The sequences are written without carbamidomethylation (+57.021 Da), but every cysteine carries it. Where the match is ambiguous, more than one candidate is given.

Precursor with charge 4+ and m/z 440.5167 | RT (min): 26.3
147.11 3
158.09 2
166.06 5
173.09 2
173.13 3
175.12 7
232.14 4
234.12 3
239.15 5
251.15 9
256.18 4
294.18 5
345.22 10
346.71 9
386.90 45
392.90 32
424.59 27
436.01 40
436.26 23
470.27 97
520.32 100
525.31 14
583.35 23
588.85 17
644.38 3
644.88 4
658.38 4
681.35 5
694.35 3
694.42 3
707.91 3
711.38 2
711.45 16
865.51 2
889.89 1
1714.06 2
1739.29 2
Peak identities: {"y1 +R": 175.12, "y2 +G": 232.14, "y3 +I": 345.22, "y7": 711.45, "y10++ +TAR": 520.32, "y11++ +H": 588.85, "y11+++": 392.90, "b2 +VR": 256.18, "b4 +VD": 470.27, "b5 +I": 583.35, "b12++": 658.38, "b13++ +V": 707.91, "y1-NH3": 158.09, "y7-NH3": 694.42, "b2-NH3": 239.15, "precursor-H2O++++": 436.01, "precursor-NH3++++": 436.26, "internal TA": 173.09, "internal IH": 251.15}
Possible sequences:
1. VRVDIHTARPGIVIGR (prob. 0.99)
Molecular formula: C77H135N27O20
Monoisotopic mass: 1758.0377 Da
Share of listed intensity explained: 75%
Bonds covered: 9 of 15
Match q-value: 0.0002
Source protein: Small ribosomal subunit protein uS3 (rpsC, A0QSD7)
Protein positions: 63-78
Protein's organism: Mycolicibacterium smegmatis
Neutral mass: 1758.038 Da

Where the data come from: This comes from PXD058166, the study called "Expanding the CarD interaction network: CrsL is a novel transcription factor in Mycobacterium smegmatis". The sample material stems from Mycolicibacterium smegmatis. The peptides come from proteins digested with trypsin. Instrument = Orbitrap Fusion Lumos; fragmentation = HCD.